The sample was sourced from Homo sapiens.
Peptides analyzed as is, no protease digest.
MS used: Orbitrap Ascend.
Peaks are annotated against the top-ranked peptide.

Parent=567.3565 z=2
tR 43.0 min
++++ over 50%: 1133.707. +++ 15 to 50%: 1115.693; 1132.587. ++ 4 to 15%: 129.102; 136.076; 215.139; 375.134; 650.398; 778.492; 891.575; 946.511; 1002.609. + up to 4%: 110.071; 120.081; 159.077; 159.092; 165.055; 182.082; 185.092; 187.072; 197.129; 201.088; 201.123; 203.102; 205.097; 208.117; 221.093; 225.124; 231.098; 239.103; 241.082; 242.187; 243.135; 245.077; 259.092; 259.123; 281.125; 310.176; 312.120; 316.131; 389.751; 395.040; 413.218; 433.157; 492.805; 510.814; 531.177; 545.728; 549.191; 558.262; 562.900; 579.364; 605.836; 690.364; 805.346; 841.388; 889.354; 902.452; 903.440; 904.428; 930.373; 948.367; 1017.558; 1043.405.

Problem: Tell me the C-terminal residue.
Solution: L/I, that is, leucine or isoleucine.

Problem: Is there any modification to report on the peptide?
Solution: Nope.

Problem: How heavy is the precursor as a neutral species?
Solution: Multiplying (m/z − 1.00728) by 2 gives a neutral mass of 1132.698 Da.

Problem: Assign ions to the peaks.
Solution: 579.36 -> y4; 650.40 -> y5; 778.49 -> y6; 389.75 -> y6 2+; 891.58 -> y7; 243.14 -> b2; 1002.61 -> b8; 242.19 -> y2-H2O; 225.12 -> b2-H2O; 492.81 -> b8-H2O 2+; 215.14 -> a2; 1133.71 -> p; 136.08 -> imm Y

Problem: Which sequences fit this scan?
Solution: EIIKAYRKL
Assignment confidence: very high

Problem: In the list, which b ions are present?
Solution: b2 and b8.